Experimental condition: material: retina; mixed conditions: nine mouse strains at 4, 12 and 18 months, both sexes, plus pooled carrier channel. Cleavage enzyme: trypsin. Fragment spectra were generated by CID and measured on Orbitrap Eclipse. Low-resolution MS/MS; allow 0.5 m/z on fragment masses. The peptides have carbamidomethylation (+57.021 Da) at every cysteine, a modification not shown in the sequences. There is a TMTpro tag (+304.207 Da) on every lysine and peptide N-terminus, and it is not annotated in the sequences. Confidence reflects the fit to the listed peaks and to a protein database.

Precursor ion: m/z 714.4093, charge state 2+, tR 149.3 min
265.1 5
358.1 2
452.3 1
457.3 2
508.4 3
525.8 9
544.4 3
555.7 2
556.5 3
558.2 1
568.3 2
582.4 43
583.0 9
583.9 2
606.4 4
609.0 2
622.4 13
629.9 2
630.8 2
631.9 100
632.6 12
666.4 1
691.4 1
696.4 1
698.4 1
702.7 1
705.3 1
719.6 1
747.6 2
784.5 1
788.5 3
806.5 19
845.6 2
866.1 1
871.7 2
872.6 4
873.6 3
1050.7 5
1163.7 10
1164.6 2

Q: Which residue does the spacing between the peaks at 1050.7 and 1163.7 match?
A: The gap comes to 113.0. The residue that fits is leucine or isoleucine (L/I), residue mass 113.1.

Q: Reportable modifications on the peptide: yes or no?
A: None.

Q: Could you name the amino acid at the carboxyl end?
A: F, phenylalanine.

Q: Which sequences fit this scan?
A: TAELSPFIVF
Estimated probability: 99%
Other possibilities: none found

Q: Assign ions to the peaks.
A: y2 (265.1); y4-NH3 (508.4); b3 (606.4); y5 (622.4); b5-H2O (788.5); b5 (806.5); b7 (1050.7); b8 (1163.7); b8 13C (1164.6)